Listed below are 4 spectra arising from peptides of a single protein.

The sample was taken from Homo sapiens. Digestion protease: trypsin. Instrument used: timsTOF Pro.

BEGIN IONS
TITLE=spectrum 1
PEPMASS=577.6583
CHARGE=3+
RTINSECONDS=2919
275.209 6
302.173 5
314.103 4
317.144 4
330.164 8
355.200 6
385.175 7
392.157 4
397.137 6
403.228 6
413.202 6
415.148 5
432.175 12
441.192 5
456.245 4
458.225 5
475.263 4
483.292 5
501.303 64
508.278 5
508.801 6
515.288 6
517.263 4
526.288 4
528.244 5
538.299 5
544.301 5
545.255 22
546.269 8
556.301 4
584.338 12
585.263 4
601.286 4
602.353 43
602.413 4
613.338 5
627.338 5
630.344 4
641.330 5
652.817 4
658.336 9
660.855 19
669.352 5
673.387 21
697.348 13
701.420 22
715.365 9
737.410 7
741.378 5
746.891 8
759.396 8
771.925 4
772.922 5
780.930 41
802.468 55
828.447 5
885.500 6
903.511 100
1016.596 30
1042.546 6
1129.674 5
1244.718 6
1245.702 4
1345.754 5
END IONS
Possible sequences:
1. GISQTN[+0.9840]LITTVTPEKK, confident
Interpreted peaks: y8 903.511 | y4 501.303 | y7 802.468 | y5 602.353 | y14^2+ 780.930 | y9 1016.596 | y6 701.420 | y12^2+ 673.387 | b7-18 697.348 | SQTN[+0.9840] internal 432.175 | y5-18 584.338 | b7 715.365 | TN[+0.9840]L internal 330.164 | y13^2+ 737.410 | PEK internal 355.200 | y8-18 885.500 | y11 1244.718 | y9^2+ 508.801 | y2 275.209 | y10 1129.674 | y4-18 483.292 | QTN[+0.9840]L internal 458.225 | y12 1345.754 | TTV internal 302.173 | b8 828.447 | TPEK internal 456.245 | y14-18^2+ 771.925 | b6-17 585.263 | SQT internal 317.144

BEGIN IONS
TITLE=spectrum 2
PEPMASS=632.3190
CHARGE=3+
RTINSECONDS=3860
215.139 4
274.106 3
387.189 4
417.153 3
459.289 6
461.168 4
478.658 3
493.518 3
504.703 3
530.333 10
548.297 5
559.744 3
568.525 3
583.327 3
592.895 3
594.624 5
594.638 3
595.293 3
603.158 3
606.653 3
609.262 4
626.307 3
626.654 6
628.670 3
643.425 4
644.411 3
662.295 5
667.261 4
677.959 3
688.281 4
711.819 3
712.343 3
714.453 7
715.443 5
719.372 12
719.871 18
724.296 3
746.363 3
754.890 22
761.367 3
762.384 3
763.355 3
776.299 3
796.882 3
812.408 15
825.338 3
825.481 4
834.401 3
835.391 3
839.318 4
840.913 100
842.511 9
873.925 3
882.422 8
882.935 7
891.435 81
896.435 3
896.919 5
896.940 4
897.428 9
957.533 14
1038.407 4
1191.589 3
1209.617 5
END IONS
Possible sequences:
1. ITGDADIDHDQALAQAIK, confident
Interpreted peaks: y16^2+ 840.913 | y17^2+ 891.435 | y14^2+ 754.890 | y13^2+ M+1 719.871 | y15^2+ 812.408 | y9 957.533 | y13^2+ 719.372 | y5 530.333 | y8 842.511 | y17-18^2+ 882.422 | y7 714.453 | y17-17^2+ 882.935 | y4 459.289 | precursor-17^3+ 626.654 | y17^3+ 594.624 | y11 1209.617 | y8-17 825.481 | b2 215.139 | b4 387.189 | y6 643.425 | TGD internal 274.106 | precursor-18^3+ 626.307 | y14-17^2+ 746.363

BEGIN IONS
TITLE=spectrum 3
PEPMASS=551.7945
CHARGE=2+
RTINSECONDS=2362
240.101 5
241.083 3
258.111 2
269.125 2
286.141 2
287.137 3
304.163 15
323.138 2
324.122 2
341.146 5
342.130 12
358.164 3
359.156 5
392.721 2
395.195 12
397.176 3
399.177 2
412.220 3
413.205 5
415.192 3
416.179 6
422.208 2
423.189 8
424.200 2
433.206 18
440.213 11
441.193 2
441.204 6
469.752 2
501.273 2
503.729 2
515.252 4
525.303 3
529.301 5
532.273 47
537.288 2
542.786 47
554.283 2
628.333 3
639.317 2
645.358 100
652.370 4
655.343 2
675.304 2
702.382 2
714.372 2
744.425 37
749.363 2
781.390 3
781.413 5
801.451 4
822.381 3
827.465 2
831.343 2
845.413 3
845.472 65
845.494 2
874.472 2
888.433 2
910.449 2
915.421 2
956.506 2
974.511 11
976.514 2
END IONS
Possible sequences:
1. QETVLVEER, confident
Interpreted peaks: y5 645.358 | y7 845.472 | precursor-18^2+ 542.786 | y4 532.273 | y6 744.425 | y3 433.206 | y2 304.163 | b3-17 342.130 | b4-18 440.213 | y8 974.511 | y3-17 416.179 | b7-18 781.413 | b2-18 240.101 | b3-18 341.146 | b3 359.156 | y4-17 515.252 | b6-18 652.370 | y3-18 415.192 | y2-17 287.137 | VEE internal 358.164 | y5-17 628.333 | b2-17 241.083 | b4-17 441.193 | y7-18 827.465 | b2 258.111 | b8-18 910.449 | b5-17 554.283 | y8-18 956.506

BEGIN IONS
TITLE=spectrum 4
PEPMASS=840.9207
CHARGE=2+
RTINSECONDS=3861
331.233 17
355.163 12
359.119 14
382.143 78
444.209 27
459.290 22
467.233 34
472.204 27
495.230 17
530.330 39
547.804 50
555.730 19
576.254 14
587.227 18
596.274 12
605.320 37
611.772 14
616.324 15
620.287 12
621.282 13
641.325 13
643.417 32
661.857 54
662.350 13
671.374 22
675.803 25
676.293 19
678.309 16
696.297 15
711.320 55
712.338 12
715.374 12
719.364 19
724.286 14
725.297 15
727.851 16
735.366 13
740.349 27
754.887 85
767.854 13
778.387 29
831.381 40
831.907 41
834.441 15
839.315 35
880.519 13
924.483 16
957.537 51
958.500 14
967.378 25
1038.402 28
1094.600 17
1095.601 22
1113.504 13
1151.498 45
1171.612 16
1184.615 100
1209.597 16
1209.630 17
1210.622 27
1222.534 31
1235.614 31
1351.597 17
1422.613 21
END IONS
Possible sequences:
1. GDADIDHDQALAQAIK, confident
Interpreted peaks: y14^2+ 754.887 | b14^2+ 711.320 | y12^2+ 661.857 | y9 957.537 | y10^2+ 547.804 | b11 1151.498 | precursor-18^2+ 831.907 | y5 530.330 | y11^2+ 605.320 | b8 839.315 | y6 643.417 | b12 1222.534 | b10 1038.402 | a5 444.209 | b5 472.204 | b9 967.378 | b13^2+ 675.803 | y4 459.290 | y10 M+1 1095.601 | y13^2+ 719.364 | b6 587.227 | y3 331.233 | y11 1209.630 | y10 1094.600 | a7 696.297 | b12^2+ 611.772 | b7 724.286 | b11^2+ 576.254 | b4 359.119 | b15^2+ 767.854

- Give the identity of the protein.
  Band 4.1-like protein 3 (EPB41L3, Q9Y2J2).

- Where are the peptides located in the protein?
  GISQTNLITTVTPEKK (458-473), QETVLVEER (853-861), ITGDADIDHDQALAQAIK (1041-1058), GDADIDHDQALAQAIK (1043-1058).

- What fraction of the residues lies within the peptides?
  A total of 43 of 1087 residues (4%).